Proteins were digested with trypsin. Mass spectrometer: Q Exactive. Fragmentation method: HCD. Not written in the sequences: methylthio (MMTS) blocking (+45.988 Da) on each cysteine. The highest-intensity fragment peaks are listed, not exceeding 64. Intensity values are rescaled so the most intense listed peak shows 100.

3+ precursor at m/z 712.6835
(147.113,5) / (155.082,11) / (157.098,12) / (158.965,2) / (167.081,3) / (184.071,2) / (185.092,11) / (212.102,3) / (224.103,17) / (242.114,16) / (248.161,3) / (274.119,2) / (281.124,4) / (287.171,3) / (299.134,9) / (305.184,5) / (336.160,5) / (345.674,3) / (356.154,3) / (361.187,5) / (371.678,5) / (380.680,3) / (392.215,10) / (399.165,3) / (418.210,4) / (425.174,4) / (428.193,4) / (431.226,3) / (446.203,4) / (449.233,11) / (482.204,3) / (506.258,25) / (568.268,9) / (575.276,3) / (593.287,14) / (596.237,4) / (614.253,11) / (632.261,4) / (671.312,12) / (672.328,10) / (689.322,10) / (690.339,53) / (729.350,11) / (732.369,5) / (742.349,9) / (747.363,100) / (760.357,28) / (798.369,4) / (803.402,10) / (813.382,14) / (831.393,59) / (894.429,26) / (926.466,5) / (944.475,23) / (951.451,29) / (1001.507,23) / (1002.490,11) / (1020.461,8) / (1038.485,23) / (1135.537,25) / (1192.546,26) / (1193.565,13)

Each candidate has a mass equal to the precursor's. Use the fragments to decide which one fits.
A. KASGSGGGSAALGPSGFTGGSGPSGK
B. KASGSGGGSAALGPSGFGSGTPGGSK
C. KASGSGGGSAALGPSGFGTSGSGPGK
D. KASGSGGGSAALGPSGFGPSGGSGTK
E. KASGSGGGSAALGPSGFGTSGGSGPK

Final answer: D, KASGSGGGSAALGPSGFGPSGGSGTK. Count of matched b and y ions: 17 for A, 19 for B, 19 for C, 24 for D and 19 for E.

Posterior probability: 99%
Ion assignments:
y1: 147.113
y2: 248.161
y3: 305.184
y4: 392.215
y5: 449.233
y6: 506.258
y7: 593.287
y8: 690.339
y8²⁺: 345.674
y9: 747.363
y10: 894.429
y11: 951.451
y12: 1038.485
y13: 1135.537
y13²⁺: 568.268
y14: 1192.546
b3: 287.171
b5: 431.226
b9: 689.322
b10: 760.357
b10²⁺: 380.680
b11: 831.393
b12: 944.475
b13: 1001.507
y7-H2O: 575.276
y8-H2O: 672.328
y9-H2O: 729.350
y12-H2O: 1020.461
b9-H2O: 671.312
b9-H2O²⁺: 336.160
b10-H2O: 742.349
b10-H2O²⁺: 371.678
b11-H2O: 813.382
b12-H2O: 926.466
a11: 803.402
internal-GP: 155.082
internal-PS-CO: 157.098
internal-PS-H2O: 167.081
internal-PS: 185.092
internal-GPS-H2O: 224.103
internal-GPS: 242.114
internal-GPSG: 299.134
internal-PSGFG: 446.203